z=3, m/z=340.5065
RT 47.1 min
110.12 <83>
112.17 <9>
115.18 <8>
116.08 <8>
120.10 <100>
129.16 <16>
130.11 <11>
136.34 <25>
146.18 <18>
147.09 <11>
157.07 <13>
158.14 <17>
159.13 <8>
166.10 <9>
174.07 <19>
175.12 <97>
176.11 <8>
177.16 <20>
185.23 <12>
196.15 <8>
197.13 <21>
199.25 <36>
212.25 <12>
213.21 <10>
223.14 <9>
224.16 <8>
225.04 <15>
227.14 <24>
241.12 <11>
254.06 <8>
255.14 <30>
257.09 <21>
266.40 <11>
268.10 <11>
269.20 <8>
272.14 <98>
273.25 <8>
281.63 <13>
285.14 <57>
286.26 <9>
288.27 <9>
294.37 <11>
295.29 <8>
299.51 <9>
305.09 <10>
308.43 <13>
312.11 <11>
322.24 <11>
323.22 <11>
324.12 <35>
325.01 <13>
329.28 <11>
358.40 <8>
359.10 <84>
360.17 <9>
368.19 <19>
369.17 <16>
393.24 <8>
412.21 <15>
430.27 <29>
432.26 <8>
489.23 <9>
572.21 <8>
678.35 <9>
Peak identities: y1 (175.12), y2 (272.14), y3 (359.10), y4 (430.27), y5^2+ (266.40), y6 (678.35), b4 (489.23), y1-H2O (157.07), y2-H2O (254.06), b3-H2O (324.12), a2 (177.16), immonium H (110.12), immonium F (120.10), y3 isotope (360.17)
Likeliest peptide: GFHFTASPR, confident
Modifications: none; Calculated mass: 1018.4985 Da; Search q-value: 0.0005; Residues whose order the peaks leave open: G1-H3

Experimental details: Sample origin: Salmonella phage SPN3US. Conditions of this sample: material: cells; medium: M9CA medium with glucose. Proteins were digested with trypsin. The instrument was Orbitrap Fusion Lumos. The fragment scans are low resolution (about ±0.5 m/z).